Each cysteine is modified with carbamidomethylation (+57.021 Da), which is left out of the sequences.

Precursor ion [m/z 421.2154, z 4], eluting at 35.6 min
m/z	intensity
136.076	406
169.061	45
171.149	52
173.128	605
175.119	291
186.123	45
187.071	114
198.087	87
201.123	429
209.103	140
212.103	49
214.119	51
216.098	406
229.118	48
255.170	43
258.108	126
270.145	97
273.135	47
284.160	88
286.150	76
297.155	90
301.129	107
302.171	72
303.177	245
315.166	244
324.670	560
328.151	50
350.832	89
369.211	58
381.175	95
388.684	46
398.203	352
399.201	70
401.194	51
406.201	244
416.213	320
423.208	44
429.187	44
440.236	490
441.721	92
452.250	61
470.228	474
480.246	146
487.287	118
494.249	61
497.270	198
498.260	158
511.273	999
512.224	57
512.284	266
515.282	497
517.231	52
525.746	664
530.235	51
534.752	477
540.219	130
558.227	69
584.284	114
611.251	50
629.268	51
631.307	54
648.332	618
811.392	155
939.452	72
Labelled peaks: 175.119 is y1 +R, 303.177 is y2 +Q, 440.236 is y3 +H, 511.273 is y4 +A, 648.332 is y5 +H, 324.670 is y5++, 811.392 is y6 +Y, 406.201 is y6++, 441.721 is y7++ +A, 939.452 is y8 +G, 470.228 is y8++, 534.752 is y9++ +E, 584.284 is y10++ +V, 201.123 is b2 +TV, 302.171 is b3 +T, 416.213 is b4 +N, 515.282 is b5 +V, 286.150 is y2-NH3, 423.208 is y3-NH3, 494.249 is y4-NH3, 631.307 is y5-NH3, 525.746 is y9-H2O++, 284.160 is b3-H2O, 398.203 is b4-H2O, 497.270 is b5-H2O, 498.260 is b5-NH3, 173.128 is a2, 487.287 is a5, 169.061 is internal EG-H2O, 186.123 is internal NV-CO, 187.071 is internal EG, 198.087 is internal TN-H2O, 209.103 is internal HA, 214.119 is internal NV, 216.098 is internal TN, 229.118 is internal VE, 258.108 is internal EGA, 273.135 is internal YH-CO, 297.155 is internal VTN-H2O, 301.129 is internal YH, 315.166 is internal VTN, 429.187 is internal GAYH, 136.076 is immonium Y, 399.201 is b4-H2O 13C, 512.284 is y4 13C
Possible identities:
* TVTNVVEGAYHAHQR (almost certain, 99%)
Elemental formula: C72H112N24O23; Mass error: -0.4 ppm; Explained intensity: 89%; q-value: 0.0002; Residues whose order the peaks leave open: T1-V2

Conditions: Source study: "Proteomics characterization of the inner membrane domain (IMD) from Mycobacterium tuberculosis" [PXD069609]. Species sampled: Mycobacterium tuberculosis TBR27. The sample: material: inner membrane domain fraction; medium: Middlebrook 7H9 with OADC. The proteins had been digested by trypsin. Run on Q Exactive.